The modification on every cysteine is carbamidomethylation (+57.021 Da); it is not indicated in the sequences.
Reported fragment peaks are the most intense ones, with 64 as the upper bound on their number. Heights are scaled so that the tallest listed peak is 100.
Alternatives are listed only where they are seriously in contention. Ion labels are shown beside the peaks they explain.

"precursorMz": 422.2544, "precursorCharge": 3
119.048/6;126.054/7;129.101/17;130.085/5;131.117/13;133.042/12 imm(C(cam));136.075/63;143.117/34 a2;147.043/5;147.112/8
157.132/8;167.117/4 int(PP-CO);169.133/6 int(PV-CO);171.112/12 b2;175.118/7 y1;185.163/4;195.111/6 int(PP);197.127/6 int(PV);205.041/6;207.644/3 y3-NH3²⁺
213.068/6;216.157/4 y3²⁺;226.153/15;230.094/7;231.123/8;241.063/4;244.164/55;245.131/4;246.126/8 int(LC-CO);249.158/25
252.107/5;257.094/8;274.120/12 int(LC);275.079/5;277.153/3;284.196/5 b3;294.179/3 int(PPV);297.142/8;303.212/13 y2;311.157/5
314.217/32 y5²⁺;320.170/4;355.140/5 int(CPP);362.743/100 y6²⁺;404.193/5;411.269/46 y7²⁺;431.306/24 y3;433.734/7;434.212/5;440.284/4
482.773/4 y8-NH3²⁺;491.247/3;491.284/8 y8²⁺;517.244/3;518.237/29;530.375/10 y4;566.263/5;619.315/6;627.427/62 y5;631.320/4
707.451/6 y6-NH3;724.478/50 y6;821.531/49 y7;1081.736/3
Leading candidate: AVLCPPPVKKR (firm, 99%)
Mods: only the fixed ones
Chemical formula: C57H101N17O13S
Calculated monoisotopic mass: 1263.7485 Da
Error: -5.7 ppm
Backbone bonds with an ion: 9 of 10
Protein: Ras-related C3 botulinum toxin substrate 1 (Rac1, P63001)
Measured neutral mass: 1263.741 Da

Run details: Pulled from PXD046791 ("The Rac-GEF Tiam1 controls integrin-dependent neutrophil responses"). Source species: Mus musculus. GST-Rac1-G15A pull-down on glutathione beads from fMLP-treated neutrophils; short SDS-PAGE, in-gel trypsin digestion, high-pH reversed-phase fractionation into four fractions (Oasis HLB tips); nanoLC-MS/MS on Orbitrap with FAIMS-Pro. Sample conditions: material: neutrophils; treatment: fMLP; bait GST-Rac1-G15A; extract: GST-Rac1-G15A pull-down, high-pH reversed-phase fractions. The digest was prepared with trypsin. Fragmentation was carried out by HCD, with Orbitrap Fusion Lumos as the instrument.